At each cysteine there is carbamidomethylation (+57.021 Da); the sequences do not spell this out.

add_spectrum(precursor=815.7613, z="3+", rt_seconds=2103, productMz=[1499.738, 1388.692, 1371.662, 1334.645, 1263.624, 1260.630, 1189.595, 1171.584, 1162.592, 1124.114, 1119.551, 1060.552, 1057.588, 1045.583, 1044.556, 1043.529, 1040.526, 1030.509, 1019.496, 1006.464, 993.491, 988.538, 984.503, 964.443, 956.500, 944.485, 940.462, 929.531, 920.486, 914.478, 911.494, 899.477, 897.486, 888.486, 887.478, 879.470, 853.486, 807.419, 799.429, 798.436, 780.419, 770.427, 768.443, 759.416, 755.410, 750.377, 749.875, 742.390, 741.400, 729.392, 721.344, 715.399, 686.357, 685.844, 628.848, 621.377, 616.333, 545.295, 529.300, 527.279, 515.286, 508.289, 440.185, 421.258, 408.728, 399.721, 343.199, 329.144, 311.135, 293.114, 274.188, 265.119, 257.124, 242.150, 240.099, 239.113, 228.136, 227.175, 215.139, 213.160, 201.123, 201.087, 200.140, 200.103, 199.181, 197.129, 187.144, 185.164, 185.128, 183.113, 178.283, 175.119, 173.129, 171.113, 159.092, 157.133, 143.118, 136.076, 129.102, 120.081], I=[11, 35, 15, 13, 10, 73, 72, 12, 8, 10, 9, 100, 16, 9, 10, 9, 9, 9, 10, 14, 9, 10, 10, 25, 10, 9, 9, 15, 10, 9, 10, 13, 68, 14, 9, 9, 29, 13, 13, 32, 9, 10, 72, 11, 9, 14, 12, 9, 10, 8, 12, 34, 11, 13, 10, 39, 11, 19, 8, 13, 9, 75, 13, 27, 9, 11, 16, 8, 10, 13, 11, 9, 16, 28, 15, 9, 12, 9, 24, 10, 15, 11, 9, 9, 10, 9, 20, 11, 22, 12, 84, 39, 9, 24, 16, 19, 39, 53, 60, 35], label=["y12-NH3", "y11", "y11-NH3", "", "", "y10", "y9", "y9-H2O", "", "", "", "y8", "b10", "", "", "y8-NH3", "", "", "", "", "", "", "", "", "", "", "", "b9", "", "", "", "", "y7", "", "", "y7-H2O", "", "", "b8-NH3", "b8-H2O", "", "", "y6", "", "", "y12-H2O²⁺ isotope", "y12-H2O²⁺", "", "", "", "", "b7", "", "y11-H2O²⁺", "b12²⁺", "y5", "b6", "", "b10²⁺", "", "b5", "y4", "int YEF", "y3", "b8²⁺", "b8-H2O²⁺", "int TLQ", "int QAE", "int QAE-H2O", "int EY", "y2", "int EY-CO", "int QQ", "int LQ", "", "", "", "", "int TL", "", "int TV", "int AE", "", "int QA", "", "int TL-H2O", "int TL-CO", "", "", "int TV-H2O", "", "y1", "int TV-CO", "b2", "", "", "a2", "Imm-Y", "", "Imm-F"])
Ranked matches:
* AVKESTVTLQQAEYEFLSFVR (near certain, 99%)
Error: +1.4 ppm
Matched intensity: 64%
Taxon: Mus musculus
Observed mass: 2444.262 Da
Order not shown by the fragments: A1-V2, K3-S5

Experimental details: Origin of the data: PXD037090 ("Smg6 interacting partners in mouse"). Sample source (organism): Mus musculus. Protein cleavage by trypsin. Run on LTQ Orbitrap Elite, fragmented with HCD.